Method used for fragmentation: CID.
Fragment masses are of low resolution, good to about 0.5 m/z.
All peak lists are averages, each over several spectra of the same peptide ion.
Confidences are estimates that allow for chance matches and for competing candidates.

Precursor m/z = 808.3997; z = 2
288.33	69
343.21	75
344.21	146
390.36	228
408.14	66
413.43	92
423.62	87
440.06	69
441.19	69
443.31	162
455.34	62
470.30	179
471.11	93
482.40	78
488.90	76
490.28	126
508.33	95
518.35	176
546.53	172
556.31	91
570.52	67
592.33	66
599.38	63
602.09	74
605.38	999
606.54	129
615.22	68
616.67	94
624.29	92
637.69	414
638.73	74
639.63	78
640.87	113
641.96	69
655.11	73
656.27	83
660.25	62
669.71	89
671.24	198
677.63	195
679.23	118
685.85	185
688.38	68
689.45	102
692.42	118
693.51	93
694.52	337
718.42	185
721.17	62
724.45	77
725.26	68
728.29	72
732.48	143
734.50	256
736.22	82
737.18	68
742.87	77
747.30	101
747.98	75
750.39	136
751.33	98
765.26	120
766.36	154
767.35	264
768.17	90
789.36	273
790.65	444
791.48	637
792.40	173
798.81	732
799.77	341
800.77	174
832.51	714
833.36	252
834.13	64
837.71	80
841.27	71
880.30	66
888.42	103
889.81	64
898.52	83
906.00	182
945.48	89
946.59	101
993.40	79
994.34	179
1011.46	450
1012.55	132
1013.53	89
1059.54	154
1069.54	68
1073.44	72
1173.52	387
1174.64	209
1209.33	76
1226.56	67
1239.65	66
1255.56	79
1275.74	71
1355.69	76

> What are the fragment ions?
605.38 = y5, 832.51 = y7, 1011.46 = b9, 1173.52 = y10, 694.52 = y12++, 767.35 = b7-NH3, 833.36 = y7 M+1, 390.36 = y3, 1174.64 = y10 M+1, 671.24 = b6, 718.42 = y6, 518.35 = y4, 443.31 = b4, 766.36 = b7-H2O, 1059.54 = y9, 344.21 = b3, 1012.55 = b9 M+1, 606.54 = y5 M+1, 768.17 = b7-NH3 M+1, 945.48 = y8, 898.52 = b8, 1355.69 = b12, 1226.56 = b11

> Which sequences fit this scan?
DIDVNNINISQENK (prob. 0.99)

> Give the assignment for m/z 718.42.
That's y6 at m/z 718.42, in other words the last 6 residues (ISQENK), charge 1+.

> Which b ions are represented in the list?
b3, b4, b6, b8, b9, b11 and b12.

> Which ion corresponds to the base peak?
m/z 605.38 is assigned as y5, that is, the last 5 residues (SQENK), charge 1+.

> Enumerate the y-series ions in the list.
y3, y4, y5, y6, y7, y8, y9, y10 and y12.